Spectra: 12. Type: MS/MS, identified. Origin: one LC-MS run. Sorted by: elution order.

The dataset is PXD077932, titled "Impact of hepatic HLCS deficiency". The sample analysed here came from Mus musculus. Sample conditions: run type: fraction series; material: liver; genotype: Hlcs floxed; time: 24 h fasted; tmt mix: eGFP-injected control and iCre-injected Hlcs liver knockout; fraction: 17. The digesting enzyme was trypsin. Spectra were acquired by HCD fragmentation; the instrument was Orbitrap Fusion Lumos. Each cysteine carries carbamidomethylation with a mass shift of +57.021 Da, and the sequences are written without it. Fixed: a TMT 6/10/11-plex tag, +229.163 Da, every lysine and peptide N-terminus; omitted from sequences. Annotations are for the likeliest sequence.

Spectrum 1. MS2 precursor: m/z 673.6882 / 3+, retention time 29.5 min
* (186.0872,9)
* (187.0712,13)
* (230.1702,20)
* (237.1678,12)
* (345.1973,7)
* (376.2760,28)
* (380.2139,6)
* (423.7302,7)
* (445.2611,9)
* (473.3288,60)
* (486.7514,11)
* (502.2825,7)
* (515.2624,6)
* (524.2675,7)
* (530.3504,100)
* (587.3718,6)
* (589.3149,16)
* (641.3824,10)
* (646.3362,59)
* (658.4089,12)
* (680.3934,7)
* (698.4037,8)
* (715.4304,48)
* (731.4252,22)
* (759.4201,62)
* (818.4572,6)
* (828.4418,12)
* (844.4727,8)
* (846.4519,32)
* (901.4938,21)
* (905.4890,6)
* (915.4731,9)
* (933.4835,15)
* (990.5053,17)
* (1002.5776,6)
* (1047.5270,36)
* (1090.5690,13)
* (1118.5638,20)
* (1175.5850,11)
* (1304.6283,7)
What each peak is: [(186.0872, "internal QG"), (187.0712, "internal GE"), (230.1702, "whole tag"), (237.1678, "y2^2+"), (376.2760, "y1"), (445.2611, "b2"), (473.3288, "y2"), (502.2825, "b3"), (530.3504, "y3"), (589.3149, "b4"), (641.3824, "y4-17"), (646.3362, "b5"), (658.4089, "y4"), (698.4037, "y5-17"), (715.4304, "y5"), (731.4252, "a6"), (759.4201, "b6"), (818.4572, "a7"), (828.4418, "b7-18"), (844.4727, "y6"), (846.4519, "b7"), (901.4938, "y7"), (905.4890, "a8"), (915.4731, "b8-18"), (933.4835, "b8"), (990.5053, "b9"), (1047.5270, "b10"), (1090.5690, "a11"), (1118.5638, "b11"), (1175.5850, "b12"), (1304.6283, "b13")]
Best candidate: SQGSGLSSGGAGEGQGPK
Confidence: secure, 99%
Molecular formula: C77[13C]8H141N23[15N]2O31 | Protein's organism: Mus musculus

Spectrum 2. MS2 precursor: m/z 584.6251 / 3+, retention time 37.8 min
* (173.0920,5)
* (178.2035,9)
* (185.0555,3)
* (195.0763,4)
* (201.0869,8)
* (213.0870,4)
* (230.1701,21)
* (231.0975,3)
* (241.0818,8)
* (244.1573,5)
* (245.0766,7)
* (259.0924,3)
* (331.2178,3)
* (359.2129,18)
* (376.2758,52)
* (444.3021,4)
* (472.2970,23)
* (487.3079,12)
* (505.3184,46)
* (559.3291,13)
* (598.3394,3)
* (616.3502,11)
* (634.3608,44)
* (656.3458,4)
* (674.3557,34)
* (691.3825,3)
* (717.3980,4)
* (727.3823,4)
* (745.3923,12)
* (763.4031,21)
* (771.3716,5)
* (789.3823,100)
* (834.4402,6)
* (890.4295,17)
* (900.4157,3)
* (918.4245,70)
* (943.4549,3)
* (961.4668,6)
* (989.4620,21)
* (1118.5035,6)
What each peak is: [(173.0920, "internal EA-28"), (201.0869, "internal EA"), (230.1701, "whole tag"), (231.0975, "internal EE-28"), (241.0818, "internal EE-18"), (244.1573, "y2-18^2+"), (245.0766, "internal DE"), (259.0924, "internal EE"), (331.2178, "a1"), (359.2129, "b1"), (376.2758, "y1"), (444.3021, "a2"), (472.2970, "b2"), (487.3079, "y2-18"), (505.3184, "y2"), (559.3291, "b3"), (616.3502, "y3-18"), (634.3608, "y3"), (656.3458, "b4-18"), (674.3557, "b4"), (745.3923, "y4-18"), (763.4031, "y4"), (771.3716, "b5-18"), (789.3823, "b5"), (834.4402, "y5"), (890.4295, "a6"), (900.4157, "b6-18"), (918.4245, "b6"), (961.4668, "a7"), (989.4620, "b7"), (1118.5035, "b8")]
Best candidate: EISDDEAEEEK
Confidence: secure, 99%
Molecular formula: C67[13C]8H120N14[15N]2O31 | Protein's organism: Mus musculus

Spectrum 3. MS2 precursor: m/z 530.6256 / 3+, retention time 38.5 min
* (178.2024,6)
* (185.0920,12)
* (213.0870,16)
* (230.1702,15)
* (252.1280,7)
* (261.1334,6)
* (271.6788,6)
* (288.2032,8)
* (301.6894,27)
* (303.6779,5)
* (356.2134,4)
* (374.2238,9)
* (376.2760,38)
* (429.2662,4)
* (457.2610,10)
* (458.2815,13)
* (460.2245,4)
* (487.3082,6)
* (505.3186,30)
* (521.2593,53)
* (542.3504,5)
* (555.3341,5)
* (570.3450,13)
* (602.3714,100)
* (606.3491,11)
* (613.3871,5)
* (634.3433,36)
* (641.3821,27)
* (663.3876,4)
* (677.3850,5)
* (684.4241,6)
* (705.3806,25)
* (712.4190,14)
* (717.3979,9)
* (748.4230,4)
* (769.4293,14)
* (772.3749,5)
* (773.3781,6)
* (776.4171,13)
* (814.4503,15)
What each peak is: [(185.0920, "internal PD-28"), (213.0870, "internal PD"), (230.1702, "whole tag"), (301.6894, "y3^2+"), (356.2134, "b2-18"), (374.2238, "b2"), (376.2760, "y1"), (457.2610, "b3-64"), (487.3082, "y2-18"), (505.3186, "y2"), (521.2593, "b3"), (570.3450, "b4-64"), (602.3714, "y3"), (606.3491, "a4"), (634.3433, "b4"), (641.3821, "b5-64"), (677.3850, "a5"), (705.3806, "b5"), (712.4190, "b6-64"), (717.3979, "y4"), (748.4230, "a6"), (776.4171, "b6"), (814.4503, "y5")]
Best candidate: GSM[+15.9949]IAAPDPEK
Confidence: secure, 99%
Molecular formula: C63[13C]8H118N14[15N]2O22S | Protein's organism: Mus musculus

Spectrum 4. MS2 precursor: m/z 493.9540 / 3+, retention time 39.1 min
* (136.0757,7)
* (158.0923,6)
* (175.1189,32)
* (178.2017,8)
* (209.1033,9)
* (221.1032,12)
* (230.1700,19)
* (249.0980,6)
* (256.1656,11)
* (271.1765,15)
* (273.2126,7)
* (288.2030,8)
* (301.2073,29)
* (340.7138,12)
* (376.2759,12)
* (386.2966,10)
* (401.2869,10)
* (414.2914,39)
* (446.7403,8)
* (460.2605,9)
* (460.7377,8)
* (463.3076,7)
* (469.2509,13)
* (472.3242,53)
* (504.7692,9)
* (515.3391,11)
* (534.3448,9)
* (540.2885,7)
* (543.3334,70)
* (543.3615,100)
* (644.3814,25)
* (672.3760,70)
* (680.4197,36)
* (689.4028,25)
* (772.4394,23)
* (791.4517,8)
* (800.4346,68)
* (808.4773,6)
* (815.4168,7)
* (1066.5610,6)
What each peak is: [(158.0923, "y1-17"), (175.1189, "y1"), (209.1033, "internal HA"), (230.1700, "whole tag"), (256.1656, "internal AAL"), (271.1765, "y2-17"), (273.2126, "a1"), (288.2030, "y2"), (301.2073, "b1"), (340.7138, "y6^2+"), (386.2966, "a2"), (401.2869, "y3"), (414.2914, "b2"), (460.2605, "y8-18^2+"), (460.7377, "b6-17^2+"), (469.2509, "b6^2+"), (472.3242, "y4"), (504.7692, "b7^2+"), (515.3391, "a3"), (540.2885, "b8^2+"), (543.3334, "b3"), (543.3615, "y5"), (644.3814, "a4"), (672.3760, "b4"), (680.4197, "y6"), (772.4394, "a5"), (791.4517, "y7-17"), (800.4346, "b5"), (808.4773, "y7"), (1066.5610, "y9")]
Best candidate: AIEEQHAALLR
Confidence: secure, 99%
Molecular formula: C62[13C]4H111N18[15N]O19 | Protein's organism: Mus musculus

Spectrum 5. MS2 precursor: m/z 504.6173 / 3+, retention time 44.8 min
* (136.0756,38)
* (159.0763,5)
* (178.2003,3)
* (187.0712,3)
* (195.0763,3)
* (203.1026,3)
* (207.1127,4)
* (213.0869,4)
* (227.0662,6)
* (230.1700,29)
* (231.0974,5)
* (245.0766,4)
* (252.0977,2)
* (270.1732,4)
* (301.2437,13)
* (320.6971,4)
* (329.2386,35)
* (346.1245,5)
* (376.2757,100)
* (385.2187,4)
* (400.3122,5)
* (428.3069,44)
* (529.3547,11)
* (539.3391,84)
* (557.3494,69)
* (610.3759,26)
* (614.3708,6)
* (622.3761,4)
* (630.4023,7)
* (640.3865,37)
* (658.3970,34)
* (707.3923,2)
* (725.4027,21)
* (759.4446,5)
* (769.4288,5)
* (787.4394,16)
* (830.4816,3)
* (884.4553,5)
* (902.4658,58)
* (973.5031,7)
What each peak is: [(136.0756, "imm Y"), (159.0763, "internal DA-28"), (187.0712, "internal DA"), (203.1026, "internal ET-28"), (213.0869, "internal ET-18"), (227.0662, "internal ED-18"), (230.1700, "whole tag"), (231.0974, "internal ET"), (245.0766, "internal ED"), (270.1732, "y2^2+"), (301.2437, "a1"), (329.2386, "b1"), (346.1245, "internal TED"), (376.2757, "y1"), (400.3122, "a2"), (428.3069, "b2"), (529.3547, "a3"), (539.3391, "y2"), (557.3494, "b3"), (610.3759, "y3"), (630.4023, "a4"), (640.3865, "b4-18"), (658.3970, "b4"), (707.3923, "y4-18"), (725.4027, "y4"), (759.4446, "a5"), (769.4288, "b5-18"), (787.4394, "b5"), (884.4553, "b6-18"), (902.4658, "b6"), (973.5031, "b7")]
Best candidate: VVETEDAYK
Confidence: secure, 99%
Molecular formula: C62[13C]8H112N12[15N]2O22 | Protein's organism: Mus musculus

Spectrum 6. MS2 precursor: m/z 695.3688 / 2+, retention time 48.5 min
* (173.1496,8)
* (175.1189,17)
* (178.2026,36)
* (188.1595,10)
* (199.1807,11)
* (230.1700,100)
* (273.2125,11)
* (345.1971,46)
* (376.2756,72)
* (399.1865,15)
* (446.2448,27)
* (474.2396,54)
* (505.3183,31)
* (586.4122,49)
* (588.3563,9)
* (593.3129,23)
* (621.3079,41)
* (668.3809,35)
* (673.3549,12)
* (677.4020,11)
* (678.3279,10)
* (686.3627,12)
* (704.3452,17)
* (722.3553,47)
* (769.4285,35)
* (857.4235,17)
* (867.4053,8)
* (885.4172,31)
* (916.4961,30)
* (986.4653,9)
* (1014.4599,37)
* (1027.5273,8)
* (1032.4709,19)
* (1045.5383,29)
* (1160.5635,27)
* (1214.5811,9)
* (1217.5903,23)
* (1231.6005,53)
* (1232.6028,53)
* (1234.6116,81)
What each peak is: [(230.1700, "whole tag"), (345.1971, "b1"), (376.2756, "y1"), (446.2448, "a2"), (474.2396, "b2"), (505.3183, "y2"), (593.3129, "a3"), (621.3079, "b3"), (668.3809, "y3"), (686.3627, "precursor-18^2+"), (704.3452, "b4-18"), (722.3553, "b4"), (769.4285, "y4"), (857.4235, "a5"), (867.4053, "b5-18"), (885.4172, "b5"), (916.4961, "y5"), (986.4653, "a6"), (1014.4599, "b6"), (1027.5273, "y6-18"), (1045.5383, "y6")]
Best candidate: DEFTYEK
Confidence: secure, 99%
Molecular formula: C58[13C]8H98N10[15N]2O20 | Protein's organism: Mus musculus

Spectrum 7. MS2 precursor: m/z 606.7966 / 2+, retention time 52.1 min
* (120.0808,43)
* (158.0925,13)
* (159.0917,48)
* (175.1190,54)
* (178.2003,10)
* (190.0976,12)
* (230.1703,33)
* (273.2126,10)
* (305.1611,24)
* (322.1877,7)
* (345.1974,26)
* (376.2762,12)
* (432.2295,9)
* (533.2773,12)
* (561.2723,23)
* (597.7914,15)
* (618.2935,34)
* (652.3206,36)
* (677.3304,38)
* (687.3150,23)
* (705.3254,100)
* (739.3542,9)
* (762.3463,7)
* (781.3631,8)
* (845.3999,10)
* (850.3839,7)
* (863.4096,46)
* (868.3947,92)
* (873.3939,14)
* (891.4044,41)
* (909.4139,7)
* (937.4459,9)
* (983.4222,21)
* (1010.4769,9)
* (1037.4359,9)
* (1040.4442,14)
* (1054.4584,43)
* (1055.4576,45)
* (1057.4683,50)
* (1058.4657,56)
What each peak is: [(120.0808, "imm F"), (158.0925, "y1-17"), (159.0917, "imm W"), (175.1190, "y1"), (230.1703, "whole tag"), (305.1611, "y2-17"), (322.1877, "y2"), (345.1974, "b1"), (432.2295, "b2"), (533.2773, "a3"), (561.2723, "b3"), (597.7914, "precursor-18^2+"), (618.2935, "b4"), (652.3206, "y5"), (677.3304, "a5"), (687.3150, "b5-18"), (705.3254, "b5"), (781.3631, "y6"), (850.3839, "y7-18"), (863.4096, "a6"), (868.3947, "y7"), (873.3939, "b6-18"), (891.4044, "b6")]
Best candidate: DSEGSWFR
Confidence: secure, 99%
Molecular formula: C51[13C]4H78N13[15N]O17 | Protein's organism: Mus musculus

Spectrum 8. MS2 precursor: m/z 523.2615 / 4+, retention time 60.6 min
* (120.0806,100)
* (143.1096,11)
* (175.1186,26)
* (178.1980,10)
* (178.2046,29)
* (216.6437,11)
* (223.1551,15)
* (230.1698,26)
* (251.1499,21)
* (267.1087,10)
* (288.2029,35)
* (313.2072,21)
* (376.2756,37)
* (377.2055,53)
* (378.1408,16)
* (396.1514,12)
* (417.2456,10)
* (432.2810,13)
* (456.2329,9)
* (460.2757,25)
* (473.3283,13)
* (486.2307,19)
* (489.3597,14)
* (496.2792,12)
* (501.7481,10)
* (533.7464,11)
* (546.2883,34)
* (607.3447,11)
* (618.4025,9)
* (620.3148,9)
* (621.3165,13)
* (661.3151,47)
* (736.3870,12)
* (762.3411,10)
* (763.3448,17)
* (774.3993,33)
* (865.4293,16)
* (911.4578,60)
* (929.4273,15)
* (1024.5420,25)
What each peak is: [(120.0806, "imm F"), (175.1186, "y1"), (223.1551, "internal HL-28"), (230.1698, "whole tag"), (251.1499, "internal HL"), (267.1087, "internal EH"), (288.2029, "y2"), (377.2055, "b1"), (378.1408, "internal EEH-18"), (396.1514, "internal EEH"), (417.2456, "y3"), (456.2329, "y7^2+"), (460.2757, "b2-64"), (496.2792, "a2"), (533.7464, "b6^2+"), (546.2883, "y4"), (607.3447, "b3-64"), (661.3151, "y5"), (736.3870, "b4-64"), (774.3993, "y6"), (865.4293, "b5-64"), (911.4578, "y7"), (929.4273, "b5"), (1024.5420, "y8")]
Best candidate: M[+15.9949]FFEEHLHLDEEIR
Confidence: secure, 99%
Molecular formula: C91[13C]4H141N22[15N]O28S | Protein's organism: Mus musculus

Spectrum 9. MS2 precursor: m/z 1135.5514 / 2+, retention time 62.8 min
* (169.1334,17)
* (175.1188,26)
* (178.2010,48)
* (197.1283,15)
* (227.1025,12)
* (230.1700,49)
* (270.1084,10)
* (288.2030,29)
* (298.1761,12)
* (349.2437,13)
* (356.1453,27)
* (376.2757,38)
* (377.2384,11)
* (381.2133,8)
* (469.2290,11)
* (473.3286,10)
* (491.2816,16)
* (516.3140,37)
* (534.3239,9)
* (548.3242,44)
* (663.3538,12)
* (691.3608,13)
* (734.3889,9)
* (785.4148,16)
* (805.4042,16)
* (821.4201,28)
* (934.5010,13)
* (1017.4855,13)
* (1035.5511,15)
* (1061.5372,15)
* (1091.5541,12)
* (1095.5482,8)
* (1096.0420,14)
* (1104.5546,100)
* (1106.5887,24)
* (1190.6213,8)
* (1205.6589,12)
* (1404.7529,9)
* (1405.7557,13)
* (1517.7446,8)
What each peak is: [(175.1188, "y1"), (230.1700, "whole tag"), (270.1084, "internal PGD"), (288.2030, "y2"), (349.2437, "a1"), (377.2384, "b1"), (491.2816, "b2"), (516.3140, "y4"), (534.3239, "a3"), (691.3608, "b4"), (785.4148, "y7"), (805.4042, "b5"), (1017.4855, "b7-64")]
Best candidate: FNAENM[+15.9949]EVSAFPGDVEIR
Confidence: probable, 90%
Molecular formula: C96[13C]4H153N24[15N]O33S | Protein's organism: Mus musculus

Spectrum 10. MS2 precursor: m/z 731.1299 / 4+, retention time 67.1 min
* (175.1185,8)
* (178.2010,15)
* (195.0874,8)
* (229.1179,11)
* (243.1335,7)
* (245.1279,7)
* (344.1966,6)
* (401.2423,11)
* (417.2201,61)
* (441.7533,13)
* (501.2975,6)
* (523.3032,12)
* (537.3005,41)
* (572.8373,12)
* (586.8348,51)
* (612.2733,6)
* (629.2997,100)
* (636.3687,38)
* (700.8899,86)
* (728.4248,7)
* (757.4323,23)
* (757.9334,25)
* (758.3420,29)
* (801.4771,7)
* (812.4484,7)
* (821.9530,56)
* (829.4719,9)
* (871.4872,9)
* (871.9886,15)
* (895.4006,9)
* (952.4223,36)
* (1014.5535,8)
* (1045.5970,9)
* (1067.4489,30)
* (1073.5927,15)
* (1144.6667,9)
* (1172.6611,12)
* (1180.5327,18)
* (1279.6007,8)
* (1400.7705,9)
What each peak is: [(175.1185, "y1"), (195.0874, "internal GH"), (229.1179, "internal VE"), (243.1335, "internal EL"), (245.1279, "internal PF"), (344.1966, "internal PFV"), (417.2201, "y4"), (501.2975, "b2"), (537.3005, "b7^2+"), (586.8348, "b8^2+"), (612.2733, "y6-17"), (629.2997, "y6"), (636.3687, "b9^2+"), (700.8899, "b10^2+"), (728.4248, "b4"), (757.4323, "b11^2+"), (757.9334, "b11^2+ iso1"), (758.3420, "y7"), (801.4771, "a5"), (812.4484, "b5-17"), (821.9530, "b12^2+"), (829.4719, "b5"), (871.4872, "b13^2+"), (871.9886, "b13^2+ iso1"), (895.4006, "y8"), (952.4223, "y9"), (1045.5970, "a7"), (1067.4489, "y10"), (1073.5927, "b7"), (1144.6667, "a8"), (1172.6611, "b8"), (1180.5327, "y11"), (1279.6007, "y12"), (1400.7705, "b10")]
Best candidate: RDVQTPFVVELEVLDGHEPDGGQR
Confidence: secure, 99%
Molecular formula: C124[13C]4H202N35[15N]O42

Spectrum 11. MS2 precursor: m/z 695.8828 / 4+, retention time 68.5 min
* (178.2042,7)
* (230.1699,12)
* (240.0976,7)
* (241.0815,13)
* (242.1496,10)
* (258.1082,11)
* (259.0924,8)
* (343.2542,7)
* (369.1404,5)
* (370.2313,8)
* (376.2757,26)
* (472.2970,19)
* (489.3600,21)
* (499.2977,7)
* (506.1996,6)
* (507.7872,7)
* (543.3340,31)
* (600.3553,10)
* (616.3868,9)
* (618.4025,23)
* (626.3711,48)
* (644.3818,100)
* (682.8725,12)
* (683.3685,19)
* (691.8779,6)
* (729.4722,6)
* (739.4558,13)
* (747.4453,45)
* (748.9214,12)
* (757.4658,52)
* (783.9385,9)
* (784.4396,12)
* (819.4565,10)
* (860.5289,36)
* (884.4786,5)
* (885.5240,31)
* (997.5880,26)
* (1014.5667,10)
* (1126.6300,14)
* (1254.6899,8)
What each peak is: [(230.1699, "whole tag"), (240.0976, "internal QE-18"), (241.0815, "internal EE-18"), (242.1496, "internal LQ"), (258.1082, "internal QE"), (259.0924, "internal EE"), (343.2542, "b1"), (376.2757, "y1"), (472.2970, "b2"), (489.3600, "y2"), (499.2977, "y6^2+"), (543.3340, "b3"), (616.3868, "a4"), (618.4025, "y3"), (626.3711, "b4-18"), (644.3818, "b4"), (682.8725, "y9-18^2+"), (683.3685, "y9-17^2+"), (691.8779, "y9^2+"), (729.4722, "a5"), (739.4558, "b5-18"), (747.4453, "y4"), (757.4658, "b5"), (783.9385, "y11^2+"), (784.4396, "y11^2+ iso1"), (819.4565, "y12^2+"), (860.5289, "y5"), (885.5240, "b6"), (997.5880, "y6"), (1014.5667, "b7"), (1126.6300, "y7"), (1254.6899, "y8")]
Best candidate: LEATLQEEAAIQQEHLEELK
Confidence: secure, 99%
Molecular formula: C116[13C]8H204N28[15N]2O41 | Protein's organism: Mus musculus

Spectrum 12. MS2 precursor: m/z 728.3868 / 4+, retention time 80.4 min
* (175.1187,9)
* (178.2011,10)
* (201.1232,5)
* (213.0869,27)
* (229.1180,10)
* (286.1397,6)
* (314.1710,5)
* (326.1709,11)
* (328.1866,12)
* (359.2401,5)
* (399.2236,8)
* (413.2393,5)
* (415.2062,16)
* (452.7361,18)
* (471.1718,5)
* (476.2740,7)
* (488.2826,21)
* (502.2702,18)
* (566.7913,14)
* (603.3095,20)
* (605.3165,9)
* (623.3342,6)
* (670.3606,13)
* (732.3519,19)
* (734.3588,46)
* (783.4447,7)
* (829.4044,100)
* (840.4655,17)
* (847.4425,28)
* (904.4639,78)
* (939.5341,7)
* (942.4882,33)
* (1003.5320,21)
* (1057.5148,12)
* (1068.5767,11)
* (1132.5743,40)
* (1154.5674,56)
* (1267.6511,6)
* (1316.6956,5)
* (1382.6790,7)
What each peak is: [(175.1187, "y1"), (201.1232, "internal VE-28"), (213.0869, "internal PD"), (229.1180, "internal VE"), (286.1397, "internal GVE"), (314.1710, "internal ELA"), (326.1709, "internal DLP"), (328.1866, "internal VLD"), (359.2401, "y3"), (399.2236, "internal EIGV"), (413.2393, "internal VELA"), (415.2062, "y7^2+"), (471.1718, "internal PEDE"), (476.2740, "b2"), (488.2826, "y4"), (603.3095, "y5"), (605.3165, "b3"), (670.3606, "b4-64"), (732.3519, "y6"), (734.3588, "b4"), (783.4447, "b5-64"), (829.4044, "y7"), (840.4655, "b6-64"), (847.4425, "b5"), (904.4639, "b6"), (939.5341, "b7-64"), (942.4882, "y8"), (1003.5320, "b7"), (1057.5148, "y9"), (1068.5767, "b8-64"), (1132.5743, "b8"), (1154.5674, "y10"), (1267.6511, "y11"), (1316.6956, "b10"), (1382.6790, "y12")]
Best candidate: M[+15.9949]VEEIGVELAVLDLPDLPEDELAR
Confidence: secure, 99%
Molecular formula: C125[13C]4H213N28[15N]O44S | Protein's organism: Mus musculus